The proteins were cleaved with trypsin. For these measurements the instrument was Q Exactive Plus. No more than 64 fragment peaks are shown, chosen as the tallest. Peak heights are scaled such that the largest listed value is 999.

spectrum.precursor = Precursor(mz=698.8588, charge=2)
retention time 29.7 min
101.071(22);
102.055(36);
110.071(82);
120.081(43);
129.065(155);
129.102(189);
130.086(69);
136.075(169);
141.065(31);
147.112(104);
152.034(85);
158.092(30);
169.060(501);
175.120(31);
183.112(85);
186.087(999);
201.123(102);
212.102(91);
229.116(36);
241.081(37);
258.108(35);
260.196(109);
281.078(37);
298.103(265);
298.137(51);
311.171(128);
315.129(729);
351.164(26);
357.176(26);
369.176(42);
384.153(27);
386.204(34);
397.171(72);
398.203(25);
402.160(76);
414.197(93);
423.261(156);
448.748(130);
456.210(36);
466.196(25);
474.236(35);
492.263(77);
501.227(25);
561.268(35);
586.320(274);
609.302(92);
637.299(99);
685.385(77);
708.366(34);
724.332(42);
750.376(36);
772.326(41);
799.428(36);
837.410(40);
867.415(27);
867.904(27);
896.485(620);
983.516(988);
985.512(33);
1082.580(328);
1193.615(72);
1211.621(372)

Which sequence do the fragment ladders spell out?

The precursor ion (m/z 698.8588, charge 2+) has a neutral mass of 1395.703 Da.

y series, reading in from the C-terminus, initial value water plus a proton (19.018):
y1 147.112: +128.094 = K
y2 260.196: +113.084 = L/I
y3 423.261: +163.065 = Y
y4 586.320: +163.059 = Y
y5 685.385: +99.065 = V
y6 799.428: +114.043 = N
y7 896.485: +97.057 = P
y8 983.516: +87.031 = S
y9 1082.580: +99.064 = V
y10 1211.621: +129.041 = E
MH+ exceeds the last y ion by 185.09, corresponding to a gap, perhaps A + N, or G + Q

Series: b; read from: N-terminus; start: a proton (1.007):
b2 186.087: +185.080 = a gap, perhaps A + N, or G + Q
b3 315.129: +129.042 = E
b4 414.197: +99.068 = V
b5 501.227: +87.030 = S

These singly charged ions give only part of the sequence: [185.080]EVSPNVYYLK. I and L are not distinguished.

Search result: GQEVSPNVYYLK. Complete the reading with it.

185.080: GQ, 185.080 by calculation
Calculated mass 1395.703 Da; observed 1395.703 Da.

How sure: very high, 99%
Assigned peaks: 101.071 is immonium Q, 102.055 is immonium E, 129.102 is y1-H2O, 130.086 is y1-NH3, 136.075 is immonium Y, 147.112 is y1, 158.092 is a2, 169.060 is b2-NH3, 186.087 is b2, 201.123 is int. EV-CO, 212.102 is int. PN, 229.116 is int. EV, 258.108 is int. QE, 260.196 is y2, 298.103 is b3-NH3, 311.171 is int. PNV, 315.129 is b3, 357.176 is int. QEV, 386.204 is a4, 397.171 is b4-NH3, 398.203 is int. VSPN, 414.197 is b4, 423.261 is y3, 448.748 is y7++, 474.236 is int. PNVY, 492.263 is y8++, 501.227 is b5, 586.320 is y4, 637.299 is int. PNVYY, 685.385 is y5, 750.376 is int. PNVYYL, 799.428 is y6, 896.485 is y7, 983.516 is y8, 1082.580 is y9, 1193.615 is y10-H2O, 1211.621 is y10